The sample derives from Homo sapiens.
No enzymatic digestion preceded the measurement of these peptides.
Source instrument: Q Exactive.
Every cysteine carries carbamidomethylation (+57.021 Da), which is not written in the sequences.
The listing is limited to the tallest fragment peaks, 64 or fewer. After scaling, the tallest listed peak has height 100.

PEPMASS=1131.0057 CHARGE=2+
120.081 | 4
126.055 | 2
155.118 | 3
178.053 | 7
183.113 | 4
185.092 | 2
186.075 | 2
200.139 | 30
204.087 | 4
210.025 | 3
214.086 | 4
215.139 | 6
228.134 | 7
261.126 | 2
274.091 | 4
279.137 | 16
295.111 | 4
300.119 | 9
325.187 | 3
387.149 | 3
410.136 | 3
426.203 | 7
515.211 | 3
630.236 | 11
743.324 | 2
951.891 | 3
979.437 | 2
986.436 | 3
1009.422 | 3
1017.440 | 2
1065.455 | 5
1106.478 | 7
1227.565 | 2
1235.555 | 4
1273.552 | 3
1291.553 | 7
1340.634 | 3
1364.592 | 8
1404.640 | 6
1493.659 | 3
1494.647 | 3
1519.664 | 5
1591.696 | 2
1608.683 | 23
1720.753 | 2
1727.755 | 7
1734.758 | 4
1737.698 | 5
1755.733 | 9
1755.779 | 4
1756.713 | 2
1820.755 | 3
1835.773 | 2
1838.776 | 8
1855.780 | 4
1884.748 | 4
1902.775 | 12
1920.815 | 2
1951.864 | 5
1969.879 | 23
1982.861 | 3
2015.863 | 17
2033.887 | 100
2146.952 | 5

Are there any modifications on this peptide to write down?
Yes. To report: oxidation on M19.

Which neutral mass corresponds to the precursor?
Evaluating 2 × (m/z − 1.00728) gives 2259.997 Da.

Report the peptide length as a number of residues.
The peptide is 20 residues long.

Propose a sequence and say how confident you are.
NLPSDSQDLGQHGLEEDFM(ox)L [99%]

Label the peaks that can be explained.
ion	m/z
y18	2033.887
a2	200.139
y18-CH4SO	1969.879
y18-H2O	2015.863
y2	279.137
int(PSDSQD)	630.236
int(PSD)	300.119
y11	1291.553
b2	228.134
y3	426.203
y9	1106.478
y12	1404.640
y2-CH4SO	215.139
y13	1519.664
y19	2146.952
b19²⁺	1065.455
y15	1734.758
int(FM(ox))	295.111
Imm-F	120.081
int(PSDSQ)	515.211
int(PSDS)	387.149
b18	1982.861
b3	325.187
int(DFM(ox))	410.136
y11-H2O	1273.552
y12-CH4SO	1340.634
int(PS)	185.092
y18²⁺	1017.440
b17	1835.773
y11-CH4SO	1227.565
b16	1720.753
y2-H2O	261.126

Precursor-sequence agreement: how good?
A theoretical m/z of 1131.0050 puts the error at +0.6 ppm.